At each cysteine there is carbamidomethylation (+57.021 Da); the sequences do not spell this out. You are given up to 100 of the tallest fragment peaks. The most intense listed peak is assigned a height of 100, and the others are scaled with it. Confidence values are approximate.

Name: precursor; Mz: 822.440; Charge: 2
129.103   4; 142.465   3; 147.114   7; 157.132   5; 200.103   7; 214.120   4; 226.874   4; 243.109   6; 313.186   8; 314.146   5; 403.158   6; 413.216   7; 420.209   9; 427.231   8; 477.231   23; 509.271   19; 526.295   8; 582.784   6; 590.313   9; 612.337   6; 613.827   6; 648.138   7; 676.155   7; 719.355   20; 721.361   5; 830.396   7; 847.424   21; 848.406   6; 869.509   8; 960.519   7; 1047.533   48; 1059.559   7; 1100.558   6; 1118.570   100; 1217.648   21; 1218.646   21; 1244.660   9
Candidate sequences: {"IAQNVASLQELGGSEK": "high"}
Molecular formula: C69H118N20O26 | Calculated monoisotopic mass: 1642.8526 Da | Share of listed intensity explained: 82%
Fragment ions: 129.103 is y1-H2O, 147.114 is y1, 157.132 is a2, 200.103 is internal AQ, 214.120 is internal NV, 243.109 is internal QN, 313.186 is b3, 314.146 is internal AQN, 413.216 is internal AQNV, 420.209 is y4, 427.231 is b4, 477.231 is y5, 509.271 is b5-NH3, 526.295 is b5, 590.313 is y6, 719.355 is y7, 721.361 is y14-H2O++, 830.396 is y8-NH3, 847.424 is y8, 1047.533 is y10, 1100.558 is y11-H2O, 1118.570 is y11, 1217.648 is y12, 1218.646 is y12 M+1

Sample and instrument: Sample from Homo sapiens. Fragmentation by HCD.